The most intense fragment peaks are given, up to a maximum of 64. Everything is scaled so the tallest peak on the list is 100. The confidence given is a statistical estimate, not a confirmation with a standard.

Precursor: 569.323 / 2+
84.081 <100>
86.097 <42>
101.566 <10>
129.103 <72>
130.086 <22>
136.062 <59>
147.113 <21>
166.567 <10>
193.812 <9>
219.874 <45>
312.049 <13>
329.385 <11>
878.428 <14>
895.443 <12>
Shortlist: none found

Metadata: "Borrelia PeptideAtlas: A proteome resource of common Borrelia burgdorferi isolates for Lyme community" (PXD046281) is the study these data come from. The origin of the sample is Borreliella burgdorferi. The sample: strain: B31-5A4; method: Q Exactive.